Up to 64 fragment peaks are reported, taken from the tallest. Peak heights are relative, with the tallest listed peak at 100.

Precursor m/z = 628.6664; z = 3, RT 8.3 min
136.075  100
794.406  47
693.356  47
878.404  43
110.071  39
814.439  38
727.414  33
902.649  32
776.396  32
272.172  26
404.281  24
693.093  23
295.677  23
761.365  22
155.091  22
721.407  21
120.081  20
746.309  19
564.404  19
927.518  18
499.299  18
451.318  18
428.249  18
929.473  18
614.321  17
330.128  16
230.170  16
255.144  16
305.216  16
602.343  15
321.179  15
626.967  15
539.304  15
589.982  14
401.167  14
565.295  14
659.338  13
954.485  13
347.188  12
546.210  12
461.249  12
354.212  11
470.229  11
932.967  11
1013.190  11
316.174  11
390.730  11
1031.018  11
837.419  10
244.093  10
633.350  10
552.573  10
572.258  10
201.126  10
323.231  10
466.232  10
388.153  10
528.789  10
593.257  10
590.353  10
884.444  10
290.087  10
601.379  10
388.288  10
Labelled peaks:
m/z 136.075: immonium Y
m/z 255.144: y2-NH3
m/z 272.172: y2
m/z 305.216: whole tag
m/z 354.212: y3-NH3
m/z 404.281: b1
m/z 499.299: y4
m/z 614.321: y5
m/z 693.356: b3
m/z 727.414: y6
m/z 776.396: b4-H2O
m/z 794.406: b4
m/z 814.439: y7
m/z 927.518: y8
Top hit: [+304.2071]-VEC[+57.0215]TYISIDQVPR, 0.99
Elemental formula: C76[13C]7H135N19[15N]2O26S
Theoretical neutral mass: 1882.9783 Da
Precursor mass error: -0.5 ppm
Explained intensity: 37%
Species: Homo sapiens

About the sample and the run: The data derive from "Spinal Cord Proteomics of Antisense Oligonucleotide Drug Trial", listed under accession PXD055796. organism=Homo sapiens. Sample details: run type: fraction series; material: spinal cord tissue; extract: high-pH reversed-phase peptide fraction; fraction: 62. Enzyme: trypsin. Which instrument and fragmentation? Orbitrap Astral and HCD.